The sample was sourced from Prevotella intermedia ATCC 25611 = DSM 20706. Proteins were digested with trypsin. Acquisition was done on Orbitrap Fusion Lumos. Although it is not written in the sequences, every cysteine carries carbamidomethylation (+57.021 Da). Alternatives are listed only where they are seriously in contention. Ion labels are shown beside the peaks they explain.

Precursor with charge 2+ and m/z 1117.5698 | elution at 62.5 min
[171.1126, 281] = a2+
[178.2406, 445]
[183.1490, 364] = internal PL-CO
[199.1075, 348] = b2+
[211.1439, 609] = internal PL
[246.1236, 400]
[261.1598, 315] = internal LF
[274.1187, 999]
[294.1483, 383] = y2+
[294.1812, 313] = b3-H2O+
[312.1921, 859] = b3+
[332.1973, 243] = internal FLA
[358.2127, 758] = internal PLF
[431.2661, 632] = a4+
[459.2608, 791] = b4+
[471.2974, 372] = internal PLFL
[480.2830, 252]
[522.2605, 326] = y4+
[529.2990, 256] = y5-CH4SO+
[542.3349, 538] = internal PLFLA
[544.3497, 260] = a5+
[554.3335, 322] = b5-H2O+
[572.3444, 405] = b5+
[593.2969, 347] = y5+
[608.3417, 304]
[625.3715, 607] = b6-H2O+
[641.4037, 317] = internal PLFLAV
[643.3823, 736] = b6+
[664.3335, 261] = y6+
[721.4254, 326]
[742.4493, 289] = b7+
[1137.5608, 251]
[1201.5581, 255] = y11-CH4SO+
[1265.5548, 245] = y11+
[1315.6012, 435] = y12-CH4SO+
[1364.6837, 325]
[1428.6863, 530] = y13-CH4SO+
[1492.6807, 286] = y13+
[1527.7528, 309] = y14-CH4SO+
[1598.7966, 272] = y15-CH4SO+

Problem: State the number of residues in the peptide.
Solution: A total of 20 residues.

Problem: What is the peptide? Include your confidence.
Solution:
* TPLFLAVLNGSFM[Oxidation]YAADLM[Oxidation]K [very strong]

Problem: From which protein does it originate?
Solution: Hypoxanthine phosphoribosyltransferase (hpt, A0A0S3UIY6), residues 39 to 58; number of other genes with the same peptide: 1.